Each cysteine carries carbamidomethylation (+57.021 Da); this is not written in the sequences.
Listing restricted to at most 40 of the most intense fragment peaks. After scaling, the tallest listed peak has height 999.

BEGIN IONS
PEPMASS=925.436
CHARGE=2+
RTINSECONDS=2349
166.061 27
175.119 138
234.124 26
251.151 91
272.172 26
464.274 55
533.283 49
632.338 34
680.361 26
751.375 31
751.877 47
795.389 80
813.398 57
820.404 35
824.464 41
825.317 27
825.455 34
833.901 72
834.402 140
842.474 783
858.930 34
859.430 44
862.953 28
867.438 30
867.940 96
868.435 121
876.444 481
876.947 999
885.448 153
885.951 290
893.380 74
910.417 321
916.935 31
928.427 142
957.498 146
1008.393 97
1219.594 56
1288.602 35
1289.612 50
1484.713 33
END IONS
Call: LHGRS(+79.97)FDDPIVQTER
Probability correct: 0.99
Share of listed intensity explained: 68%
Bonds covered: 7 of 14
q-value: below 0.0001
Protein: Heat shock 70 kDa protein 4L (Hspa4l, P48722)
Organism: Mus musculus
Measured neutral mass: 1848.857 Da
Matched peaks: 175.119 = y1; 251.151 = b2; 464.274 = b4; 632.338 = y5; 680.361 = b6-H3PO4; 751.375 = y13-H3PO4++; 751.877 = y13-H3PO4++ iso1; 795.389 = b7-H3PO4; 824.464 = y7-H2O; 825.455 = y7-NH3; 842.474 = y7; 876.444 = parent-H3PO4++; 876.947 = parent-H3PO4++ iso1; 910.417 = b8-H3PO4; 957.498 = y8; 1008.393 = b8; 1219.594 = y10

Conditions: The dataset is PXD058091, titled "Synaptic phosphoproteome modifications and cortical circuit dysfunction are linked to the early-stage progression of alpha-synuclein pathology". The material is from Mus musculus. Experimental condition: strain: C57; material: sensorimotor cortex homogenate; treatment: monomeric alpha-synuclein (control); time: 3 months post-injection; extract: phosphopeptide enrichment (PolyMAC). Proteolysis: trypsin. The fragmentation method was HCD, and the measurements were made on Orbitrap Fusion Lumos.